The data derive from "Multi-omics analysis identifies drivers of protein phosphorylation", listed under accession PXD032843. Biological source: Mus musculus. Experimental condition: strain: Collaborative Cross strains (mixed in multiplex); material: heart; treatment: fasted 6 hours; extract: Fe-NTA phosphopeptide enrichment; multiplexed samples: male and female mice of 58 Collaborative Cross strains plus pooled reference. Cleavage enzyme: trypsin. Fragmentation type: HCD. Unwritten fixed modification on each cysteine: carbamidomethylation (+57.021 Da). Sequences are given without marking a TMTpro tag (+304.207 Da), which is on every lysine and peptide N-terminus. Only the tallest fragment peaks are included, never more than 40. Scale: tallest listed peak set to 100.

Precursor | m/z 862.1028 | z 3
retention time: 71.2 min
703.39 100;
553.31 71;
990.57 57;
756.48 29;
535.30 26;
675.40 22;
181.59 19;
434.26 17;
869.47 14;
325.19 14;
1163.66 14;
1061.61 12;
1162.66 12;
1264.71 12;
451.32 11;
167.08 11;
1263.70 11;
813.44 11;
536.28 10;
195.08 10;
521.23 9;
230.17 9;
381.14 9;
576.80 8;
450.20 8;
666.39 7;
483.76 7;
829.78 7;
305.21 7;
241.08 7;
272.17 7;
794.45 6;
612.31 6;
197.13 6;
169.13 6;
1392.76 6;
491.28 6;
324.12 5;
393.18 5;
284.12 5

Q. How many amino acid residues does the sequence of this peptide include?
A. Length: 22 residues.

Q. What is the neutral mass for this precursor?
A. It comes to 2583.287 Da, via (m/z − 1.00728) × 3.

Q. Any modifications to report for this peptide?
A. The answer is yes: phosphorylation on S6.

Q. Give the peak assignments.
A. y2 272.17; y5 553.31; y6 666.39; y7 794.45; y9 990.57; y10 1061.61; y11 1162.66; y12 1263.70; b1 434.26; b2 535.30; b4 703.39; y5-NH3 536.28; y6-NH3 2+ 325.19; b6-H3PO4 869.47; a4 675.40; int. PV-CO 169.13; int. PV 197.13; int. PEG 284.12; tag ion 305.21; y11 isotope 1163.66; y12 isotope 1264.71

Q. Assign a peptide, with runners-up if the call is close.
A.
- ETPAPS[Phospho]PEGATTAPVQIPPSPR - 99%

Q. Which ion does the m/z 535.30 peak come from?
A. At m/z 535.30: b2, corresponding to the first 2 residues (ET), charge 1+.

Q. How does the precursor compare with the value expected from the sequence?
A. Theoretical m/z 862.1042; mass error -1.6 ppm.